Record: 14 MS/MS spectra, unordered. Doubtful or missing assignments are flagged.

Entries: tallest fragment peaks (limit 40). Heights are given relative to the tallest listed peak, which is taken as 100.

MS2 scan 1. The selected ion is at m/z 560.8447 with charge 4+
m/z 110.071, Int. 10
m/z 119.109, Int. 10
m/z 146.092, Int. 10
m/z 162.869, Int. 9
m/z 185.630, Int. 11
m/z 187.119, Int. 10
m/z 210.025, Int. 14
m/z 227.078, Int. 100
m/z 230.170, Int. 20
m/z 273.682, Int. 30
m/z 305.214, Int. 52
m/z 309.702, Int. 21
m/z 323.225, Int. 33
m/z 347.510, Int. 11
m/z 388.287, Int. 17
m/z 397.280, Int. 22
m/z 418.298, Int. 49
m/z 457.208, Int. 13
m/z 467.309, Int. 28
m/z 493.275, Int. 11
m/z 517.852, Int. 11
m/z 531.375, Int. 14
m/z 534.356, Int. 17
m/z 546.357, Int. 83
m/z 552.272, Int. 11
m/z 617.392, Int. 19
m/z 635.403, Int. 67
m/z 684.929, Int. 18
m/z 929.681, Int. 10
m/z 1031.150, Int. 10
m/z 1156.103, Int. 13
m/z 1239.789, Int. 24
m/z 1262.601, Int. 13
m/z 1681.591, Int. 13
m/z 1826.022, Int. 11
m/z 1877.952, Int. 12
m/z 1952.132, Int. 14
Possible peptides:
1) (tmtpro)-IQAQQQATK(tmtpro)PSK(tmtpro) [0.99]
What each peak is: y3 = 635.403, y4++ = 534.356, y6 = 1239.789, b1 = 418.298, b2 = 546.357, b3 = 617.392, cleaved tag = 305.214

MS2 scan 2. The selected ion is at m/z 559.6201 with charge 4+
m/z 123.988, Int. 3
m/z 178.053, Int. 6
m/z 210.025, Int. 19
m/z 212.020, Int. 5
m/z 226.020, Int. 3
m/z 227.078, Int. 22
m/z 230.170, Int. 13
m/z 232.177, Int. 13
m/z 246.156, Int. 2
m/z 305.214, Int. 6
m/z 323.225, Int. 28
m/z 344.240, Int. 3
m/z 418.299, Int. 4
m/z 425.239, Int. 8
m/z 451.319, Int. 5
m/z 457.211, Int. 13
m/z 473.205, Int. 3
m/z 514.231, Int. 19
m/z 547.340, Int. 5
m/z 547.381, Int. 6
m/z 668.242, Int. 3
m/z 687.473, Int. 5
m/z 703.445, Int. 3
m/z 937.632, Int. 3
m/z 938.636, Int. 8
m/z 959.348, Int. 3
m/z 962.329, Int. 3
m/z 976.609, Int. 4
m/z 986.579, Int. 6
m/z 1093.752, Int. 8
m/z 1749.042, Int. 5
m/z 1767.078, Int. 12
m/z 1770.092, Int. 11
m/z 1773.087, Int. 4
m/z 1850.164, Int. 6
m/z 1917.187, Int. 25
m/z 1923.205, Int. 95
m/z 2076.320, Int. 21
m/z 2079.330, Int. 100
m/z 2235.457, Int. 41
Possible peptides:
1) (tmtpro)-LEYK(tmtpro)PIK(tmtpro)K(tmtpro) [0.90]
What each peak is: y1 = 451.319, y4 = 1093.752, y4++ = 547.381, b1 = 418.299, b2 = 547.340, parent = 2235.457, cleaved tag = 305.214

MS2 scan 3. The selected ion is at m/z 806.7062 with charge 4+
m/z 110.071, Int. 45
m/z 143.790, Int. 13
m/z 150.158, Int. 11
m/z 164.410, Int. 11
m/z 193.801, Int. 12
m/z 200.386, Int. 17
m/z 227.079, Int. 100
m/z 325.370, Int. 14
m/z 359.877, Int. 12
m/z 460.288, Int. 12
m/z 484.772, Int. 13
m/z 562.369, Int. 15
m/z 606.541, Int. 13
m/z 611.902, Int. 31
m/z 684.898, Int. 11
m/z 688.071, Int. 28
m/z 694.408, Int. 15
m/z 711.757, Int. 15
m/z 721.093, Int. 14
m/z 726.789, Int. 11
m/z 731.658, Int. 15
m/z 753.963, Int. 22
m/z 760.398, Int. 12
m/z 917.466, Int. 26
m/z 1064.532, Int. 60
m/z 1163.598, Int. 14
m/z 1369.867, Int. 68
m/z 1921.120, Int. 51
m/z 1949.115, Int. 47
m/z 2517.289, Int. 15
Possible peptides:
1) (tmtpro)-K(tmtpro)VTSVVFHPSQELVFSASPDATIR [0.90]
What each peak is: y4 = 460.288, y9 = 917.466, y10 = 1064.532, y11 = 1163.598, b5++ = 562.369, b6++ = 611.902, b7 = 1369.867, b8++ = 753.963, immonium H = 110.071

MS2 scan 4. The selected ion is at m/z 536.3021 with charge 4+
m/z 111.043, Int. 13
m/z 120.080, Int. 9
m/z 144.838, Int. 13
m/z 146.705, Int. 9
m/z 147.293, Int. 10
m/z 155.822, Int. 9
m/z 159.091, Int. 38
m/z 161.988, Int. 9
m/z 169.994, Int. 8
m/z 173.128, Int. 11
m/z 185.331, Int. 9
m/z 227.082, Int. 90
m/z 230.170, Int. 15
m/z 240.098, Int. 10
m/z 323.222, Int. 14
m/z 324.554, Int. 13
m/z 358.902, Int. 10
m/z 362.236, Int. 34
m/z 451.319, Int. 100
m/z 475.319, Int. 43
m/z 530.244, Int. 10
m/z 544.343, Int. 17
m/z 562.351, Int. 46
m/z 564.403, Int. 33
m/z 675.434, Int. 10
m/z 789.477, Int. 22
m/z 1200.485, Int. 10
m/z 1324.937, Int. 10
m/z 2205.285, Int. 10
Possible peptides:
1) (tmtpro)-GISLNMEQWSQLK(tmtpro) [0.99]
What each peak is: y1 = 451.319, y2 = 564.403, b1 = 362.236, b2 = 475.319, b3 = 562.351, b4 = 675.434, b5 = 789.477, b3-H2O = 544.343, immonium W = 159.091

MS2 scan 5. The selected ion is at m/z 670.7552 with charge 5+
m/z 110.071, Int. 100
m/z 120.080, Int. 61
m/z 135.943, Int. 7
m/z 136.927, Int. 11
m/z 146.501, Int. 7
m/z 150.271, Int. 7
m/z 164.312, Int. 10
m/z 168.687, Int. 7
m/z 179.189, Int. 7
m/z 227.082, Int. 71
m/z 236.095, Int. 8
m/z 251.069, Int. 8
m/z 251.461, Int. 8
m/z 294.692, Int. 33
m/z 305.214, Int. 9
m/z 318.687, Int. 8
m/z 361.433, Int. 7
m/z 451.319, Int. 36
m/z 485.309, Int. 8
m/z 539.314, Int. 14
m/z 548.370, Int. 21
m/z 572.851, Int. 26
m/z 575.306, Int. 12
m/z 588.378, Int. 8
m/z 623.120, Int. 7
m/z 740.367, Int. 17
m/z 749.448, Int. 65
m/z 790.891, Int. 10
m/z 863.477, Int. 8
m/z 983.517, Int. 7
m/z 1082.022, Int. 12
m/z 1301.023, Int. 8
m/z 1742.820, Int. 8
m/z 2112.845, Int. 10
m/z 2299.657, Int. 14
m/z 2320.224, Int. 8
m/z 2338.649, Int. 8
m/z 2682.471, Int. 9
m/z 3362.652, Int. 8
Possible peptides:
1) (tmtpro)-SFPLHFDENSFFAGDK(tmtpro)NEAHK(tmtpro) [0.60]
What each peak is: y1 = 451.319, y2 = 588.378, y2++ = 294.692, b2 = 539.314, b4 = 749.448, immonium H = 110.071, immonium F = 120.080, cleaved tag = 305.214

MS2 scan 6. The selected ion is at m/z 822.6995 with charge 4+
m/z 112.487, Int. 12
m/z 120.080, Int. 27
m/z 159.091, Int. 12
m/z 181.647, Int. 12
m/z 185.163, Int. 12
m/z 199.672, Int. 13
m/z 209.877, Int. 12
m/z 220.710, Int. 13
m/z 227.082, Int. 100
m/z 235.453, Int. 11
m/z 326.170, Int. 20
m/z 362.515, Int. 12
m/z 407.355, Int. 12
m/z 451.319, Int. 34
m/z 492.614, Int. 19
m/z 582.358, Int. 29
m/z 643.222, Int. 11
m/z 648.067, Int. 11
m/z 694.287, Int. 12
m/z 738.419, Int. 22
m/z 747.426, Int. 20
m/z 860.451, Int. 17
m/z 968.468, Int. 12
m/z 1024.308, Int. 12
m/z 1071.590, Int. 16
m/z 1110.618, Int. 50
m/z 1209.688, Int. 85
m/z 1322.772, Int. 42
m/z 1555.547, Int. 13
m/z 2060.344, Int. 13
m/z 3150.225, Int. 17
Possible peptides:
1) (tmtpro)-AQIHLDQVITSPFNTTFPLDYMK(tmtpro) [0.90]
What each peak is: y1 = 451.319, y2 = 582.358, y4 = 860.451, b7 = 1110.618, b8 = 1209.688, b9 = 1322.772, internal PLD = 326.170, immonium F = 120.080

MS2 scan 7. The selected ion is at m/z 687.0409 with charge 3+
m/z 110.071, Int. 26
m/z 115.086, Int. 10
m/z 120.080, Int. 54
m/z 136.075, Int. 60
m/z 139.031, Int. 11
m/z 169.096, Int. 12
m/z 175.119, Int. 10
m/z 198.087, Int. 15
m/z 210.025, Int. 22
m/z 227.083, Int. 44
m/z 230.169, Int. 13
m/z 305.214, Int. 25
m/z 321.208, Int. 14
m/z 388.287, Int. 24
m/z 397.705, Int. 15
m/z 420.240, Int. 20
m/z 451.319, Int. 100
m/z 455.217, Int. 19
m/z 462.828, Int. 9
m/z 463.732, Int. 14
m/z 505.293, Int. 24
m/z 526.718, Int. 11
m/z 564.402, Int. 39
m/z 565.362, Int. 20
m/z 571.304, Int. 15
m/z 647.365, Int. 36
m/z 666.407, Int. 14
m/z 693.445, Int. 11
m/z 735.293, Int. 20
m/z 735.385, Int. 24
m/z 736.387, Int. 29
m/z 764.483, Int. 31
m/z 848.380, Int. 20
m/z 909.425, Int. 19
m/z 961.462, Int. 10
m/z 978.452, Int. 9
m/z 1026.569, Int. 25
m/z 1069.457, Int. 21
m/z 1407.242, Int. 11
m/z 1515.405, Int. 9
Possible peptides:
1) (tmtpro)-DLNM(ox)DC(cam)IIAEIK(tmtpro) [0.99]
What each peak is: y1 = 451.319, y2 = 564.402, y3 = 693.445, y4 = 764.483, b1 = 420.240, b3 = 647.365, b5 = 909.425, b6 = 1069.457, cleaved tag = 305.214

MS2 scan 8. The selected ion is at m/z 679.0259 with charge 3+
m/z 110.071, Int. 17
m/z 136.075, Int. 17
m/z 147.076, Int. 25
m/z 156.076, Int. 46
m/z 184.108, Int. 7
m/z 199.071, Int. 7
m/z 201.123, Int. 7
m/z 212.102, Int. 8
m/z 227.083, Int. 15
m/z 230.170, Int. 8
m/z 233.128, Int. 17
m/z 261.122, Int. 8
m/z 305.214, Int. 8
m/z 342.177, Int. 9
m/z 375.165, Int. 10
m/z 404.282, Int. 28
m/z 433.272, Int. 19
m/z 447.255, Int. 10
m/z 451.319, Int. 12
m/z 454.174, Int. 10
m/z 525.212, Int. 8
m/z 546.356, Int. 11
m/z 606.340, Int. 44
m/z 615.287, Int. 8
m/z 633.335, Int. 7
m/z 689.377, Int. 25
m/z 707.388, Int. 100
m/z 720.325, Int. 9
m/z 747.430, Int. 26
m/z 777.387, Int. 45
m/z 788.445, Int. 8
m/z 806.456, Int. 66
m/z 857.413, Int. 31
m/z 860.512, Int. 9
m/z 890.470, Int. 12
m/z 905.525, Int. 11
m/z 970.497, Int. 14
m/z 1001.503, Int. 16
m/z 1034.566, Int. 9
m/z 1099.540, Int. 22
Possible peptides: unassigned

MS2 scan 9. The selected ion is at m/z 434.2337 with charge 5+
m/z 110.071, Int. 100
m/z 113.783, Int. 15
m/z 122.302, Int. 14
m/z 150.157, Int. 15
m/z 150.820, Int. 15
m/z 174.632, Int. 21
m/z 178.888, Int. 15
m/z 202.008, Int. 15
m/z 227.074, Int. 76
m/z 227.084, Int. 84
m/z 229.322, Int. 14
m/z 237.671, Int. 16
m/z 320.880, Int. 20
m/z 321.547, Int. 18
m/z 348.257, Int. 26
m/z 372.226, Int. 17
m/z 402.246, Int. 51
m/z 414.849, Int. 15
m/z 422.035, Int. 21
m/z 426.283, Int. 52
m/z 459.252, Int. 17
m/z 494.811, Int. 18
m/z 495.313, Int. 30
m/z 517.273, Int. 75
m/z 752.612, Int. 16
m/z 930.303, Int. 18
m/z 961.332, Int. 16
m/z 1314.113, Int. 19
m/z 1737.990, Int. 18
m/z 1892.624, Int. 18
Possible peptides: unassigned

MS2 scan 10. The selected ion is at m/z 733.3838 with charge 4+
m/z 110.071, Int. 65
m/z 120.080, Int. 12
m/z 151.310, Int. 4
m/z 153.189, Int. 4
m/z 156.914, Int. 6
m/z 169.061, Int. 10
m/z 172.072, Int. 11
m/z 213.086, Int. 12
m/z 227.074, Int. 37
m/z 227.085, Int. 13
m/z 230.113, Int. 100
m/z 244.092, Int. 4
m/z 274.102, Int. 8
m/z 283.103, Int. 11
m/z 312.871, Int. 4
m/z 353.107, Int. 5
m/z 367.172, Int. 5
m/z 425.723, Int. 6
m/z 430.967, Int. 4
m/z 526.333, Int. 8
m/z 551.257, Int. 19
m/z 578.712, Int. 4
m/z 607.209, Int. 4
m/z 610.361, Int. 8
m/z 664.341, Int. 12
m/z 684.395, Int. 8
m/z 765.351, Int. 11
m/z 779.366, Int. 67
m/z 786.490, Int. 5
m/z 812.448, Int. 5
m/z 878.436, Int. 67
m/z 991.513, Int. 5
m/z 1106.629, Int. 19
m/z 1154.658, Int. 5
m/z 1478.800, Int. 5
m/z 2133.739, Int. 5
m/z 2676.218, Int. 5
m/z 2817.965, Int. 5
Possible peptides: unassigned

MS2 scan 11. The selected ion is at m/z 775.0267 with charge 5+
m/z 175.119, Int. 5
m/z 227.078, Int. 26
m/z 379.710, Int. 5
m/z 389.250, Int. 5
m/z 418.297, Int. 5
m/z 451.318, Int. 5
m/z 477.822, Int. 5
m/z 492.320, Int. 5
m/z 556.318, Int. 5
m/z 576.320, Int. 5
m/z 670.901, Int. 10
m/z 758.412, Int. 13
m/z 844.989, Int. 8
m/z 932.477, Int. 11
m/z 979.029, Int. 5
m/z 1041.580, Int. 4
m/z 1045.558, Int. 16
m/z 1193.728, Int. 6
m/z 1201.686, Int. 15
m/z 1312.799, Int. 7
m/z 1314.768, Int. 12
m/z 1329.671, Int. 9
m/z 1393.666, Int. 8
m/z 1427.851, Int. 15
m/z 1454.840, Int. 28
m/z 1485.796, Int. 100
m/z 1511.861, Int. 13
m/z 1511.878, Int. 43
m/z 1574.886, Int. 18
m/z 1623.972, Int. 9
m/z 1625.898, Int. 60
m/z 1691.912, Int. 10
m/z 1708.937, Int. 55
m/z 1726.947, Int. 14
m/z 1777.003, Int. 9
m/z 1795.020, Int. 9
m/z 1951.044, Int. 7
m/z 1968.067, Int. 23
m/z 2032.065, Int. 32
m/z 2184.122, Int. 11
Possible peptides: unidentified

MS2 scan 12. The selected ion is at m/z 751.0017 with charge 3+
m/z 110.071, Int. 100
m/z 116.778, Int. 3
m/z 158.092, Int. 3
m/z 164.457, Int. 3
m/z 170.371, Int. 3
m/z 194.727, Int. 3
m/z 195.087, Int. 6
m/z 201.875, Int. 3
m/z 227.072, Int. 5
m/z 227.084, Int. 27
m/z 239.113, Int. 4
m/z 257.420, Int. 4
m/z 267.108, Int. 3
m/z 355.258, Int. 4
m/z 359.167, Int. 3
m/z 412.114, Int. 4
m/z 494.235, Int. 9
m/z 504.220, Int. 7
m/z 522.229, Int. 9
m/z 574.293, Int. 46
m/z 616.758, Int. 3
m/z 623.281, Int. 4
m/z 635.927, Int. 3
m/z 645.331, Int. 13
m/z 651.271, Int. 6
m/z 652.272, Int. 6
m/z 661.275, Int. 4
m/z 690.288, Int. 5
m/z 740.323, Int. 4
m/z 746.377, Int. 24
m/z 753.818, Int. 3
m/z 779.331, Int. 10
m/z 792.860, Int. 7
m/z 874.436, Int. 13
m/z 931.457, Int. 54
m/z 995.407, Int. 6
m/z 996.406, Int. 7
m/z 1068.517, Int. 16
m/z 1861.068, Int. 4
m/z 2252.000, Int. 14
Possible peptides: unknown

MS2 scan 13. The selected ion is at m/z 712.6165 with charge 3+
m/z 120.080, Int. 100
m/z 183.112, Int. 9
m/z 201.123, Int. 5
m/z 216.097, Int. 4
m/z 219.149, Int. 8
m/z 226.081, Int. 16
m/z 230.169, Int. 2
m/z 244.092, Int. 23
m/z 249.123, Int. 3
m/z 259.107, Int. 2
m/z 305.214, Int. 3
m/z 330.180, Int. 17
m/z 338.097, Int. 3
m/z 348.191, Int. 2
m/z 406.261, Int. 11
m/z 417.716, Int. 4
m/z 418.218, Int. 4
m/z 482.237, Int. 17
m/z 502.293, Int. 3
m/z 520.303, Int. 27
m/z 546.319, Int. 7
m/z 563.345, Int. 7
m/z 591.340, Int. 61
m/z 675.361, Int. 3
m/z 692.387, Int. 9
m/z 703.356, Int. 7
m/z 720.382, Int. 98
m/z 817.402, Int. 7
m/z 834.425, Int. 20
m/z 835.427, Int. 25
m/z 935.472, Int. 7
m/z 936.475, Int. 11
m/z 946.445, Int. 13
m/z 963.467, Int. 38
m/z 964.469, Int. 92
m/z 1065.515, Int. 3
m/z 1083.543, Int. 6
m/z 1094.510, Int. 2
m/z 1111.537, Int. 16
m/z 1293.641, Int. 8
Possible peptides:
1) (tmtpro)-AM(ox)QDTPEEEEC(cam)GEM(ox)GS [0.25]
What each peak is: b6 = 964.469, b6-H2O = 946.445, a6 = 936.475, cleaved tag = 305.214

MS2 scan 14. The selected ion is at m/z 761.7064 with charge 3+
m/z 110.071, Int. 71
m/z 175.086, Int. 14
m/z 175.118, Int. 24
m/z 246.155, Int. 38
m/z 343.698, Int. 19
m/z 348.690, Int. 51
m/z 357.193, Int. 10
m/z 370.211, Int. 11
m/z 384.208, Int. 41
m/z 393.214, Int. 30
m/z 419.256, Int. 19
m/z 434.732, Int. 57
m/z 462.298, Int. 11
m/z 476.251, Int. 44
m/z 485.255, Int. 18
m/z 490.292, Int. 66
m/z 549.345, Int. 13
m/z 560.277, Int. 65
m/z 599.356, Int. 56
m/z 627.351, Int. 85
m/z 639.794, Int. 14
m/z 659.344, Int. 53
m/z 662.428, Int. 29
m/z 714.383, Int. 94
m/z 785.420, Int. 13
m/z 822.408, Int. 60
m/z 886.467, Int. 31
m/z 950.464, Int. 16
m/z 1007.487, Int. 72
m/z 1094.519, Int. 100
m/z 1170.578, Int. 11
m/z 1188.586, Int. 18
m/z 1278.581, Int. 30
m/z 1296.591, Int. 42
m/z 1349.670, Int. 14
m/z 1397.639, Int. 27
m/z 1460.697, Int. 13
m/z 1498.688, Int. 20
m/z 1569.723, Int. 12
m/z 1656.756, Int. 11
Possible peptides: no peptide assigned

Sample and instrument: The sample is from Rattus norvegicus. Digestion was done with trypsin. The peptides were measured on Orbitrap Exploris 480. The peak lists were processed by MaxQuant, which moves fragments of known charge to their 1+ m/z.